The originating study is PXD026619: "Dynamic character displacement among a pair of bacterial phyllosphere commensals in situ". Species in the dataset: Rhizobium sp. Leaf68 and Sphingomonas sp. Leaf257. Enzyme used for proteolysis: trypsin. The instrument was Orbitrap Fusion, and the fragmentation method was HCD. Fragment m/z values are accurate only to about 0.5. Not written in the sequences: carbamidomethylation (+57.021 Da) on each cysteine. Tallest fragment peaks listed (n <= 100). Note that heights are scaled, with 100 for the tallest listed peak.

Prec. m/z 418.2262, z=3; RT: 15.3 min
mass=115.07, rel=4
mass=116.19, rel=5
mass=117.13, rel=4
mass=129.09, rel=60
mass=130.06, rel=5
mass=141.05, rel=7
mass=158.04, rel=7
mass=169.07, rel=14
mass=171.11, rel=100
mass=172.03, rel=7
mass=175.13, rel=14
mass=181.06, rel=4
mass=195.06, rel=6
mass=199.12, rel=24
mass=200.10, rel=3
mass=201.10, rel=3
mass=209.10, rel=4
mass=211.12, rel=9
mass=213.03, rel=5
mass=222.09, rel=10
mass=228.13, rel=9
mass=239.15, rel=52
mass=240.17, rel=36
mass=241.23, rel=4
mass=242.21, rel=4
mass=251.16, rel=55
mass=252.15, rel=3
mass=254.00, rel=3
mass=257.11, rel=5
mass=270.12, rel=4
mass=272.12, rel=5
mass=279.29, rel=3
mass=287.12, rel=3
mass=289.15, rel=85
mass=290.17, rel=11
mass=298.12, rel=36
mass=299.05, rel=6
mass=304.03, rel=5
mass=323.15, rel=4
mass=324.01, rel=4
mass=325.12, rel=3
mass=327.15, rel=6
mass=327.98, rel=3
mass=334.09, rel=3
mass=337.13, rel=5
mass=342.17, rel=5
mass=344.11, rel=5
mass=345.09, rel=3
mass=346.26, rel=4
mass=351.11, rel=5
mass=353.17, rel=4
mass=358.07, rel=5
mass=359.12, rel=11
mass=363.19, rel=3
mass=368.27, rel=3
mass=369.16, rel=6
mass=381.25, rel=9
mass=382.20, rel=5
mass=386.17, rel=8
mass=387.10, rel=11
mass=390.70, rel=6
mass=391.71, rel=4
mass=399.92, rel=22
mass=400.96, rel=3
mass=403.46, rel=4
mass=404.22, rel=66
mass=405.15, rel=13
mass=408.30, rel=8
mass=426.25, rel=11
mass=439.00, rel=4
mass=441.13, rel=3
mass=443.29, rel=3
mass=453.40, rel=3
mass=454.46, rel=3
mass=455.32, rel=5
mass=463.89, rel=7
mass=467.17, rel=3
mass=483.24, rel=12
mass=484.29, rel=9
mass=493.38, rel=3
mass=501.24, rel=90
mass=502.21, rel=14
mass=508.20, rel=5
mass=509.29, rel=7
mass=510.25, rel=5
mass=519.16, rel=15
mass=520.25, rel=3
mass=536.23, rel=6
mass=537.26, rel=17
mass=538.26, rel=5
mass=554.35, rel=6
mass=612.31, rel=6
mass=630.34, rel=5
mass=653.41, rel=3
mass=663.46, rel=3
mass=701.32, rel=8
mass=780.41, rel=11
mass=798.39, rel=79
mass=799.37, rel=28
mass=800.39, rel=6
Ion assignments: 175.13 = y1, 289.15 = y3, 404.22 = y4, 501.24 = y5, 251.16 = y5 2+, 630.34 = y6, 701.32 = y7, 798.39 = y8, 399.92 = y8 2+, 199.12 = b2, 327.15 = b3, 455.32 = b4, 228.13 = b4 2+, 387.10 = y4-NH3, 780.41 = y8-H2O, 171.11 = a2, 483.24 = y5-H2O or b9 2+, 405.15 = y4 M+1, 502.21 = y5 M+1, 799.37 = y8 M+1
Matches:
  VVQKPAEPN[Deamidated]GGR: highly likely, 95%
Elemental formula: C53H89N17O18
Matched intensity: 52%
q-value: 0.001
Observed mass: 1251.657 Da